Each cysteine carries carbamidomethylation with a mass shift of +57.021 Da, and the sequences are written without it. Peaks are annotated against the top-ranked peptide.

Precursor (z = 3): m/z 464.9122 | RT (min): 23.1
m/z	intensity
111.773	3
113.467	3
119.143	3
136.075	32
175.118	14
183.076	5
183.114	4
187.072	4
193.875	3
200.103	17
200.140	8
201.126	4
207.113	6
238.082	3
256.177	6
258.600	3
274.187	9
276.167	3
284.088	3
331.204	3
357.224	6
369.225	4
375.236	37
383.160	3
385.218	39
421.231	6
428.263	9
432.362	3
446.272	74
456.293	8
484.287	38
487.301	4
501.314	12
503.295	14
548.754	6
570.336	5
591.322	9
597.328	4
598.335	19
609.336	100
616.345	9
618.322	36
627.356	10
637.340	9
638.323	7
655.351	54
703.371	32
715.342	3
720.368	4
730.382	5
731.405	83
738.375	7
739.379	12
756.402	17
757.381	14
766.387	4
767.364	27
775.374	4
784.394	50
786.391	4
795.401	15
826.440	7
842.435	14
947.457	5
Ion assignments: y1 +R at 175.118; y2 +V at 274.187; y3 +T at 375.236; y4 +A at 446.272; y5 +Y at 609.336; y6 +E at 738.375; y7 +G at 795.401; b2 +RV at 256.177; b3 +E at 385.218; b4 +V at 484.287; b5 +N at 598.335; b6 +G at 655.351; b7 +E at 784.394; b8 +Y at 947.457; y4-H2O at 428.263; y5-H2O at 591.322; y6-H2O at 720.368; b6-H2O at 637.340; b6-NH3 at 638.323; b7-H2O at 766.387; b7-NH3 at 767.364; a3 at 357.224; a4 at 456.293; a5 at 570.336; a6 at 627.356; a7 at 756.402; int(GE) at 187.072; immonium Y at 136.075
Possible identities:
1. RVEVNGEYATVR - 99%
Molecular formula: C59H97N19O20
Calculated monoisotopic mass: 1391.7157 Da
Mass error: -0.7 ppm

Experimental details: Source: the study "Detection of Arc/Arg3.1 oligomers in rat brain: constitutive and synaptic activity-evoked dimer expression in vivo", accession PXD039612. Material from Rattus norvegicus was analysed. Enzyme used for proteolysis: trypsin. The fragmentation method was HCD, and the measurements were made on Orbitrap Exploris 480.